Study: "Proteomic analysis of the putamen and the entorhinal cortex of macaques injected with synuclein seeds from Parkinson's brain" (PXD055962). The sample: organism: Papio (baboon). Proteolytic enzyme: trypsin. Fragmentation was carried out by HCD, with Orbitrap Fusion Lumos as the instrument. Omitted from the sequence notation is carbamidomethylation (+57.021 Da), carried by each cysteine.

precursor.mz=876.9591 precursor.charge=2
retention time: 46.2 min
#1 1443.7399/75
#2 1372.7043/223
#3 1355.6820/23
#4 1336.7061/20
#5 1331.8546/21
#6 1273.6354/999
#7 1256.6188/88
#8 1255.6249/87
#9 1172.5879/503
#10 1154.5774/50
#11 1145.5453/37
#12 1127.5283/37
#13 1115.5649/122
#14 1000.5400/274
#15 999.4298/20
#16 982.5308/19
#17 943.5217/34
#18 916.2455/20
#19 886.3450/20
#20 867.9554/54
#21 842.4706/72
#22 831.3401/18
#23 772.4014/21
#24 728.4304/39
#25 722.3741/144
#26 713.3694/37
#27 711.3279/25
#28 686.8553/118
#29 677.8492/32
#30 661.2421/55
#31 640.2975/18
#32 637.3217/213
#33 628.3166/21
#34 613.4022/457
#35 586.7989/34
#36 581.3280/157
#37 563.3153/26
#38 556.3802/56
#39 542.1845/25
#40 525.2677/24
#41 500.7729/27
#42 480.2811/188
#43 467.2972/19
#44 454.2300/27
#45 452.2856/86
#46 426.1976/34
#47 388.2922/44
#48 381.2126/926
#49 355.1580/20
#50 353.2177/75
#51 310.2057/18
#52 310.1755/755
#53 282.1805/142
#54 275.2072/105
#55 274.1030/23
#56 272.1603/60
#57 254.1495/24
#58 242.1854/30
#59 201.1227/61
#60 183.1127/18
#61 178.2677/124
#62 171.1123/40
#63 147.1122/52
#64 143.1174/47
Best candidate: [-17.0265]-QVVAVTGDGTNDGPALKK, 99%
Mods: cyclisation to pyroglutamate on the N-terminus
Precursor mass error: -1.0 ppm
Intensity explained: 92%
Bond coverage: 14 of 17
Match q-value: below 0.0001
Order taken from the database: Q1-V3, P14-A15
Fragment annotation:
y13: 1273.6354
b4: 381.2126
b3: 310.1755
y12: 1172.5879
y6: 613.4022
y10: 1000.5400
y14: 1372.7043
y13^2+: 637.3217
b5: 480.2811
b6: 581.3280
y15^2+: 722.3741
a3: 282.1805
y11: 1115.5649
y14^2+: 686.8553
y2: 275.2072
y13-NH3: 1256.6188
y13-H2O: 1255.6249
a5: 452.2856
a4: 353.2177
y15: 1443.7399
y8: 842.4706
internal VT: 201.1227
internal AVT: 272.1603
y5: 556.3802
p-H2O^2+: 867.9554
y1: 147.1122
y12-H2O: 1154.5774
internal VA-CO: 143.1174
y3: 388.2922
internal VA: 171.1123
y7: 728.4304
y15-H2O^2+: 713.3694
y12^2+: 586.7989
y9: 943.5217
y14-H2O^2+: 677.8492
internal LK: 242.1854
y10^2+: 500.7729
b6-H2O: 563.3153
internal AVT-H2O: 254.1495
y14-NH3: 1355.6820
internal TGD: 274.1030
y13-H2O^2+: 628.3166
y10-H2O: 982.5308
a2: 183.1127